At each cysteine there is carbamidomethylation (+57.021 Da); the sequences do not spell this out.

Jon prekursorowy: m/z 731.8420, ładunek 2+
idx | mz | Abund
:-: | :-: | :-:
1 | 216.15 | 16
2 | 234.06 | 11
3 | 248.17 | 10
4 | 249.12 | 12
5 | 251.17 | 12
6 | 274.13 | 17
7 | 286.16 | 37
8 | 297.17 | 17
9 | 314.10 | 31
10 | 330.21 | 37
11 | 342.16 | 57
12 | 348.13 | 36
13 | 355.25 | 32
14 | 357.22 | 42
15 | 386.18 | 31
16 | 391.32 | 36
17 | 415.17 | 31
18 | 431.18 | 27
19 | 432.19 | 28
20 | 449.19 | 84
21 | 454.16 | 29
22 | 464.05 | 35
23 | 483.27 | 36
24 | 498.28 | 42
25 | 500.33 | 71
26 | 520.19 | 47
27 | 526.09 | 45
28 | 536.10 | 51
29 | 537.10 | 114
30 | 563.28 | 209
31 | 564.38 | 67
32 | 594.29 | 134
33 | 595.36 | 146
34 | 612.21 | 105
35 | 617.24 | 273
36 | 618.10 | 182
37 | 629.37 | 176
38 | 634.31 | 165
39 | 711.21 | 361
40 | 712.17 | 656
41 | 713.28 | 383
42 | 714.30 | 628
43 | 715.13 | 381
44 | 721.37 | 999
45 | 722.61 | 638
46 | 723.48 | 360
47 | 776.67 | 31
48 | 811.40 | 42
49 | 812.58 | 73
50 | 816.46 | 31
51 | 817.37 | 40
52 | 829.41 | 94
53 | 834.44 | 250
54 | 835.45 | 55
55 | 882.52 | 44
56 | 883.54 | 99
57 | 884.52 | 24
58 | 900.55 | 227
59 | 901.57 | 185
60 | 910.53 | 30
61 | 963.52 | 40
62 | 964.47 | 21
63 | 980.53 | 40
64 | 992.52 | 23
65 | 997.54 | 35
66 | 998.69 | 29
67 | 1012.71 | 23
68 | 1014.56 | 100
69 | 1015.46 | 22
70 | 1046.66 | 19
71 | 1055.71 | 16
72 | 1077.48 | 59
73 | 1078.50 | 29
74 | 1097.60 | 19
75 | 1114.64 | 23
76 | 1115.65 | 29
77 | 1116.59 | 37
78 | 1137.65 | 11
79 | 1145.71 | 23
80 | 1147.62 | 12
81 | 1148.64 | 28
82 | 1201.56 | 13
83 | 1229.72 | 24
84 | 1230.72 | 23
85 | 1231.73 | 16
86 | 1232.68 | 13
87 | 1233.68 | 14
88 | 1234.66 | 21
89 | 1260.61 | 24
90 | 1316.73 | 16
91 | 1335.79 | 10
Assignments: 721.37: y7; 617.24: y6-NH3; 834.44: y8; 900.55: b9; 563.28: y5; 629.37: b6; 634.31: y6; 612.21: b6-NH3; 1014.56: b10; 883.54: b9-NH3; 829.41: b8; 449.19: y4; 500.33: b5; 564.38: y5 isotope; 1077.48: y10; 835.45: y8 isotope; 882.52: b9-H2O; 811.40: b8-H2O; 817.37: y8-NH3; 963.52: y9; 330.21: y3-H2O; 348.13: y3; 483.27: b5-NH3; 997.54: b10-NH3; 816.46: y8-H2O; 386.18: b4; 1115.65: b11; 1078.50: y10 isotope; 1148.64: y11; 432.19: y4-NH3; 431.18: y4-H2O; 1229.72: b12; 884.52: b9-NH3 isotope; 1230.72: b12 isotope; 1015.46: b10 isotope; 964.47: y9 isotope; 1097.60: b11-H2O; 297.17: b3-H2O
Possible peptides:
1. ISNANEISANTNNT (confidence 0.99)
Error: -0.1 ppm
Share of listed intensity explained: 41%
Bonds covered: 10 of 13
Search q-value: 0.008
Termini: one end was not made by the enzyme

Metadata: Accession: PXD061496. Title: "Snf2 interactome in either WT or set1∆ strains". The sample was obtained from Saccharomyces cerevisiae. Recorded for this sample: material: Snf2-GFP affinity purification; extract: GFP nanobody pull-down, in-gel trypsin digest. Protease: trypsin. Note that the instrument was Orbitrap Fusion. The fragment scans are low resolution (about ±0.5 m/z).